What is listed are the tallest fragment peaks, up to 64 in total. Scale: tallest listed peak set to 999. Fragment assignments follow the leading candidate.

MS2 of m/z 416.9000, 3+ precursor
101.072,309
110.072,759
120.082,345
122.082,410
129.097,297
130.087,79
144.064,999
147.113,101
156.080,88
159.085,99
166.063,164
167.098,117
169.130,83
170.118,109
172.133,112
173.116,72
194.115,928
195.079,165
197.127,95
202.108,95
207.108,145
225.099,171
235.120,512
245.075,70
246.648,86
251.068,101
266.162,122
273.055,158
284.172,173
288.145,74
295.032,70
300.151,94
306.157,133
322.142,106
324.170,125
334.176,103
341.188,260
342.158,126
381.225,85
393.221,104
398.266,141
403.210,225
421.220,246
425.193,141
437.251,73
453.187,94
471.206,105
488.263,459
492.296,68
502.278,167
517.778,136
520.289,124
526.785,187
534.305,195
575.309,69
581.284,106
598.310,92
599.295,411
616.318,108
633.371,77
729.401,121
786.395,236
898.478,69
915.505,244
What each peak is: {"y1": 147.113, "y2": 284.172, "y3": 341.188, "y4": 488.263, "y5": 616.318, "y6": 729.401, "y8": 915.505, "y9^2": 526.785, "y10^2": 575.309, "b2": 197.127, "b4": 421.220, "b5": 520.289, "b6": 633.371, "b7^2": 381.225, "y1-NH3": 130.087, "y2-H2O": 266.162, "y3-NH3": 324.170, "y5-NH3": 599.295, "y5-NH3^2": 300.151, "y8-NH3": 898.478, "y9-H2O^2": 517.778, "b4-H2O": 403.210, "b4-H2O^2": 202.108, "b5-H2O": 502.278, "a5": 492.296, "FGH internal": 342.158, "HSVL internal": 437.251, "PHSVL internal": 534.305, "Q immonium": 101.072, "H immonium": 110.072, "F immonium": 120.082}
Sequences that fit:
1) VPHSVLQFGHK: secure, 99%
PTMs: none
Molecular formula: C58H89N17O14
Theoretical neutral mass: 1247.6775 Da
Precursor mass error: +0.5 ppm
Matched intensity: 47%
Backbone bonds with an ion: 10 of 10
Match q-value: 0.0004
Observed mass: 1247.678 Da
Order taken from the database: none

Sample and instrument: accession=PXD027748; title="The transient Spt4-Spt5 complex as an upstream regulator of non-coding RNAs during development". The sample originates from Paramecium tetraurelia. Experimental condition: material: whole-cell extract; time: beginning of sexual cycle (meiosis); medium: WGP medium, then starved; extract: anti-FLAG immunoprecipitate. The protease used was trypsin. Mass spectrometer used: Q Exactive.